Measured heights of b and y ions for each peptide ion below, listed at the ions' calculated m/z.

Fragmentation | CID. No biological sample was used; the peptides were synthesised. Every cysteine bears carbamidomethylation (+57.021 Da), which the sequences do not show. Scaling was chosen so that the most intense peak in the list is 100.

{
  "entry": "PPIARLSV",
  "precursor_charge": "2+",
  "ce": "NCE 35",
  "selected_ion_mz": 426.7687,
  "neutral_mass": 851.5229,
  "mz": [195.113, 205.118, 268.171, 308.197, 324.713, 329.716, 368.229, 378.242, 379.234, 474.303, 545.341, 658.425, 755.477],
  "intensity": [2, 1, 2, 2, 1, 1, 4, 100, 23, 2, 19, 17, 39],
  "annotation": ["b2", "y2", "b5^2", "b3", "b6^2", "y6^2", "b7^2", "y7^2", "b4", "y4", "y5", "y6", "y7"]
}

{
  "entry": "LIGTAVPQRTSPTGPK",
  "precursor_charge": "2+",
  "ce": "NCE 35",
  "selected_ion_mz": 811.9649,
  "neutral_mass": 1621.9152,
  "mz": [284.197, 301.187, 385.245, 402.235, 456.282, 499.287, 534.793, 555.350, 584.328, 586.320, 619.846, 670.370, 687.367, 690.386, 698.881, 755.423, 780.461, 843.468, 936.562, 971.527, 1037.610, 1068.580, 1124.642, 1167.648, 1238.685, 1322.743, 1379.764, 1396.754],
  "intensity": [1, 4, 1, 1, 2, 7, 7, 4, 5, 2, 4, 5, 3, 2, 27, 8, 4, 2, 2, 2, 2, 100, 11, 11, 5, 3, 5, 5],
  "annotation": ["b3", "y3", "b4", "y4", "b5", "y5", "y10^2", "b6", "y11^2", "y6", "y12^2", "y13^2", "y7", "b14^2", "y14^2", "y15^2", "b8", "y8", "b9", "y9", "b10", "y10", "b11", "y11", "y12", "b13", "b14", "y14"]
}

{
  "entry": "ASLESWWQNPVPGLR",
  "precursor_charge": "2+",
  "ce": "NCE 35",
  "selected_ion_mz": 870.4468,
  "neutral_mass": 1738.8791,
  "mz": [272.160, 288.203, 345.224, 376.724, 401.203, 440.754, 442.277, 488.235, 533.793, 541.346, 638.398, 670.349, 674.314, 734.870, 752.441, 791.412, 834.928, 860.394, 880.500, 988.452, 1066.579, 1102.495, 1199.548, 1252.659, 1298.616, 1339.691, 1395.669, 1452.691, 1565.775],
  "intensity": [1, 1, 2, 2, 2, 1, 100, 2, 1, 4, 43, 3, 3, 5, 23, 7, 12, 8, 12, 13, 27, 14, 2, 8, 66, 11, 3, 3, 5],
  "annotation": ["b3", "y2", "y3", "y7^2", "b4", "y8^2", "y4", "b5", "y9^2", "y5", "y6", "y11^2", "b6", "y12^2", "y7", "y13^2", "y14^2", "b7", "y8", "b8", "y9", "b9", "b10", "y10", "b11", "y11", "b12", "b13", "b14"]
}

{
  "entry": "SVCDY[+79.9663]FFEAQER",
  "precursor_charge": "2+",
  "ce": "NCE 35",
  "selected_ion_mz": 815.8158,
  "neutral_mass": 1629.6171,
  "mz": [304.162, 347.138, 432.220, 462.165, 503.257, 585.237, 632.300, 642.750, 705.195, 722.766, 772.300, 779.368, 852.263, 926.437, 999.332, 1128.374, 1169.466, 1199.411, 1284.493, 1327.470, 1444.524, 1456.513],
  "intensity": [3, 2, 9, 1, 23, 1, 18, 1, 6, 100, 7, 22, 4, 18, 6, 10, 7, 5, 10, 3, 3, 3],
  "annotation": ["y2", "b3", "y3", "b4", "y4", "y8^2", "y5", "y9^2", "b5", "y10^2", "y11^2", "y6", "b6", "y7", "b7", "b8", "y8", "b9", "y9", "b10", "y10", "b11"]
}

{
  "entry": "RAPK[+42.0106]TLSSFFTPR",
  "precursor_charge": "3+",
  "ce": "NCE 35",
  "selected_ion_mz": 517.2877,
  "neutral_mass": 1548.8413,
  "mz": [175.119, 187.113, 228.146, 248.156, 260.648, 272.172, 298.679, 325.198, 334.182, 355.221, 373.219, 377.698, 398.737, 421.214, 442.253, 477.756, 495.304, 520.288, 528.280, 589.322, 596.352, 639.846, 661.859, 667.356, 688.372, 709.436, 754.388, 796.468, 841.420, 883.500, 954.504, 1030.568, 1055.552],
  "intensity": [6, 3, 2, 6, 4, 44, 11, 6, 19, 70, 81, 22, 63, 28, 63, 21, 13, 5, 3, 100, 28, 74, 8, 60, 4, 33, 42, 19, 70, 22, 6, 7, 1],
  "annotation": ["y1", "y3^2", "b2", "b4^2", "y4^2", "y2", "b5^2", "b3", "y5^2", "b6^2", "y3", "y6^2", "b7^2", "y7^2", "b8^2", "y8^2", "b4", "y4", "y9^2", "b10^2", "b5", "b11^2", "y11^2", "y5", "b12^2", "b6", "y6", "b7", "y7", "b8", "y8", "b9", "y9"]
}

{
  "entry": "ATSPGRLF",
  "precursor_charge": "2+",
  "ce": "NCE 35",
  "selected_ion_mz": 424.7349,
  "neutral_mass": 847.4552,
  "mz": [173.092, 260.124, 295.176, 338.692, 389.216, 492.293, 589.346, 676.378],
  "intensity": [24, 3, 21, 100, 3, 7, 76, 76],
  "annotation": ["b2", "b3", "y5^2", "y6^2", "y7^2", "y4", "y5", "y6"]
}

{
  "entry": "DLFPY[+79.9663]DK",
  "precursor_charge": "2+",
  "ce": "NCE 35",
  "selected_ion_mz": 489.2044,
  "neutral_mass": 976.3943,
  "mz": [147.113, 229.118, 262.140, 301.615, 375.149, 376.187, 431.691, 473.239, 505.169, 602.222, 716.269, 749.291, 831.296],
  "intensity": [1, 27, 9, 1, 28, 52, 5, 17, 7, 89, 100, 52, 4],
  "annotation": ["y1", "b2", "y2", "y4^2", "y5^2", "b3", "y6^2", "b4", "y3", "y4", "b5", "y5", "b6"]
}

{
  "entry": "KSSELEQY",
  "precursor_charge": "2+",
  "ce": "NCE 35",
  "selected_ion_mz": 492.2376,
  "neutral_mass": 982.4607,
  "mz": [182.081, 216.134, 216.608, 303.166, 310.140, 337.671, 401.701, 432.209, 439.182, 545.293, 552.266, 674.336, 681.309, 768.341, 802.394],
  "intensity": [45, 6, 2, 2, 21, 4, 22, 12, 17, 32, 7, 48, 2, 14, 100],
  "annotation": ["y1", "b2", "b4^2", "b3", "y2", "b6^2", "b7^2", "b4", "y3", "b5", "y4", "b6", "y5", "y6", "b7"]
}

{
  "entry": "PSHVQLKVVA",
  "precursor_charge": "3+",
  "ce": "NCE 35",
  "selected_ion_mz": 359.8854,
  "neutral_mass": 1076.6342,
  "mz": [189.123, 211.113, 265.189, 275.143, 288.192, 322.151, 329.218, 331.685, 378.753, 395.732, 416.287, 421.219, 445.266, 490.798, 494.801, 529.371, 549.278, 657.429, 662.362, 790.457],
  "intensity": [17, 17, 3, 76, 10, 41, 21, 10, 31, 21, 21, 28, 100, 69, 59, 62, 14, 17, 28, 3],
  "annotation": ["y2", "b4^2", "y5^2", "b5^2", "y3", "b3", "y6^2", "b6^2", "y7^2", "b7^2", "y4", "b4", "b8^2", "y9^2", "b9^2", "y5", "b5", "y6", "b6", "b7"]
}

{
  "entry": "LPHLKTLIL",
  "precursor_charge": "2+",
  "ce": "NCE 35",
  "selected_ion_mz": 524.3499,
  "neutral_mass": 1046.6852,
  "mz": [245.186, 348.203, 402.261, 419.281, 459.318, 461.287, 467.808, 587.413, 700.497, 803.514, 837.556, 916.598],
  "intensity": [2, 1, 2, 100, 20, 1, 11, 2, 2, 2, 3, 2],
  "annotation": ["y2", "b3", "b7^2", "y7^2", "y4", "b4", "y8^2", "y5", "y6", "b7", "y7", "b8"]
}

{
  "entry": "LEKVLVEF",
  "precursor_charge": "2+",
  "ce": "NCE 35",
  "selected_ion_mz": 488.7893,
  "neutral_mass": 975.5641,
  "mz": [166.086, 235.652, 243.134, 295.129, 341.729, 371.229, 394.197, 406.250, 470.297, 507.281, 583.381, 606.350, 682.450, 734.445, 811.492, 863.487],
  "intensity": [44, 3, 15, 13, 3, 4, 14, 46, 21, 3, 24, 6, 47, 37, 100, 5],
  "annotation": ["y1", "b4^2", "b2", "y2", "b6^2", "b3", "y3", "b7^2", "b4", "y4", "b5", "y5", "b6", "y6", "b7", "y7"]
}